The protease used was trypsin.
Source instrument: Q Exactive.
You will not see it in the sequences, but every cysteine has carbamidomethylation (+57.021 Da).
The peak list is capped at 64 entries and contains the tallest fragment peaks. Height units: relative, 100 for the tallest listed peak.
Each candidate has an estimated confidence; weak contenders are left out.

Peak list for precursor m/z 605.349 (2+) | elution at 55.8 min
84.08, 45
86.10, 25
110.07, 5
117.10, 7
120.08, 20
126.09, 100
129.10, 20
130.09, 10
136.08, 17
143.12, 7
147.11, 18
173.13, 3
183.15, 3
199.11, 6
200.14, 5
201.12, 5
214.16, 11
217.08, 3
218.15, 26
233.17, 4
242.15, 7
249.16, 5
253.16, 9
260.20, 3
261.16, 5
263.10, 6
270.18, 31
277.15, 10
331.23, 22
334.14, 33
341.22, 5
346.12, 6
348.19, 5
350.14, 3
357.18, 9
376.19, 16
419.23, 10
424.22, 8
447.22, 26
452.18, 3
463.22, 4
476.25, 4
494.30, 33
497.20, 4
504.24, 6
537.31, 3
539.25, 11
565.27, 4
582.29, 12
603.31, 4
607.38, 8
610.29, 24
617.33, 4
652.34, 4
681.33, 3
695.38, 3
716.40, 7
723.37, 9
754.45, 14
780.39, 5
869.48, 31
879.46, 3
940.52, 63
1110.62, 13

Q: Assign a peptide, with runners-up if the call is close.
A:
#1 VK(ac)ADFIYLAK (confidence 0.85)
#2 (ac)-VKADFIYLAK (confidence 0.05)
Localization is not certain.

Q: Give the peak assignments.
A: 147.11: y1, 218.15: y2, 331.23: y3, 494.30: y4, 607.38: y5, 754.45: y6, 869.48: y7, 940.52: y8, 1110.62: y9, 270.18: b2, 341.22: b3, 603.31: b5, 716.40: b6, 879.46: b7, 129.10: y1-H2O, 130.09: y1-NH3, 200.14: y2-H2O, 201.12: y2-NH3, 253.16: b2-NH3, 214.16: int. K(ac)A-CO, 233.17: int. FI-CO, 242.15: int. K(ac)A, 249.16: int. IY-CO, 261.16: int. FI, 263.10: int. DF, 277.15: int. IY, 334.14: int. ADF, 348.19: int. YLA, 357.18: int. K(ac)AD, 376.19: int. DFI, 424.22: int. FIY, 447.22: int. ADFI, 504.24: int. K(ac)ADF, 537.31: int. FIYL, 539.25: int. DFIY, 84.08: immonium K-NH3, 86.10: immonium L/I, 120.08: immonium F, 126.09: immonium K(ac)-NH3, 136.08: immonium Y, 143.12: immonium K(ac)

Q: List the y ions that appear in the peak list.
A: y1, y2, y3, y4, y5, y6, y7, y8 and y9.

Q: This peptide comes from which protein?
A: Antigen TyF1 (FUT82_14230, A0A0B7GSH7, Treponema phagedenis), residues 96 to 105.

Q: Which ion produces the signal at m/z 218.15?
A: The m/z 218.15 peak is y2, meaning the last 2 residues (AK), charge 1+.